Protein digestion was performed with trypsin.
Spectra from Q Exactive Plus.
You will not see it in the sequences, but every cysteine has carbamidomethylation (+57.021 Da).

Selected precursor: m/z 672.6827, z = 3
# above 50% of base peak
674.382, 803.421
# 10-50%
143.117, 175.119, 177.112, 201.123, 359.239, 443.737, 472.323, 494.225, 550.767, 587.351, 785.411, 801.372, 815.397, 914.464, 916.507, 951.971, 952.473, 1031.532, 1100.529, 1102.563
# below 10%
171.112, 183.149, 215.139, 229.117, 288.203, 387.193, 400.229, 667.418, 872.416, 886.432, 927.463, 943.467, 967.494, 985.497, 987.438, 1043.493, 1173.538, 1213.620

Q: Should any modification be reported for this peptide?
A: Nope.

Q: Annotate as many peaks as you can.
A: 175.119 is y1 +R | 288.203 is y2 +L | 359.239 is y3 +A | 472.323 is y4 +I | 587.351 is y5 +D | 674.382 is y6 +S | 803.421 is y7 +E | 916.507 is y8 +L | 1031.532 is y9 +D | 1102.563 is y10 +A | 951.971 is y17^2 | 815.397 is b7 | 914.464 is b8 +V | 985.497 is b9 +A | 1100.529 is b10 +D | 550.767 is b10^2 | 1213.620 is b11 +L | 785.411 is y7-18 | 943.467 is y17-17^2 | 967.494 is b9-18 | 183.149 is a2 | 143.117 is internal VA-28 | 171.112 is internal VA | 201.123 is internal DL-28 | 229.117 is internal DL | 952.473 is y17^2 13C

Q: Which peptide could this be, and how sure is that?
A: IPSKEEMVADLESDIALR (very strong)

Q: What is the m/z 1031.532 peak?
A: Assignment for m/z 1031.532: y9, i.e. the last 9 residues (DLESDIALR), charge 1+.

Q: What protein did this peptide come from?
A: Flavin-containing monooxygenase (NEZAVI_LOCUS5533, A0A9P0H417), residues 991 to 1008.

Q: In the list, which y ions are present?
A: y1, y2, y3, y4, y5, y6, y7, y8, y9, y10 and y17.

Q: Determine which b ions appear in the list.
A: b7, b8, b9, b10 and b11.